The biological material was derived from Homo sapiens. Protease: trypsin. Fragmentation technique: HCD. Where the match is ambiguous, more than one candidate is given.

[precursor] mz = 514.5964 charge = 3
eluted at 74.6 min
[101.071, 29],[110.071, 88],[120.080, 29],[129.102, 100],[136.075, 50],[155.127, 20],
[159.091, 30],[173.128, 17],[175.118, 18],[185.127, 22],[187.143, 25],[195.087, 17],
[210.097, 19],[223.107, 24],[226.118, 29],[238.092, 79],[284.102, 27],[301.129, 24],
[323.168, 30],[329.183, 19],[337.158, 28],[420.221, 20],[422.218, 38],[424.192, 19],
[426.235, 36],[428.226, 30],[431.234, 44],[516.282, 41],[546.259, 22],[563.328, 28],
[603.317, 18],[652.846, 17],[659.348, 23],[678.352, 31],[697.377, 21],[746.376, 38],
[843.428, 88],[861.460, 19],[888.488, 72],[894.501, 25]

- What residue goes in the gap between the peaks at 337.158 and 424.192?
  With a residue mass of 87.032, serine (S) matches the gap of 87.034.

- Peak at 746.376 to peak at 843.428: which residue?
  Measured gap 97.052 versus residue mass 97.053: a match to proline (P).

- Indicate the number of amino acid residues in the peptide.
  13 residues long.

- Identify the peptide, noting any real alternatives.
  {"(carb)-GHVSFKPSLDQQR": "99%"}

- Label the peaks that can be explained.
  imm. Q = 101.071 | imm. H = 110.071 | imm. F = 120.080 | y(1) = 175.118 | a(2) = 210.097 | b(2) = 238.092 | b(3) = 337.158 | y(7) 2+ = 422.218 | b(4) = 424.192 | y(3) = 431.234 | y(4) = 546.259 | y(10) 2+ = 603.317 | y(11) 2+ = 652.846 | y(5) = 659.348 | y(6) = 746.376 | y(7) = 843.428

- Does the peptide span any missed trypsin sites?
  There are none.

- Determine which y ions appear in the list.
  y1, y3, y4, y5, y6, y7, y10 and y11.

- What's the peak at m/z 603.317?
  The ion observed at m/z 603.317 is y(10) 2+. It represents the last 10 residues (SFKPSLDQQR), charge 2+.

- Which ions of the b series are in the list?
  b2, b3 and b4.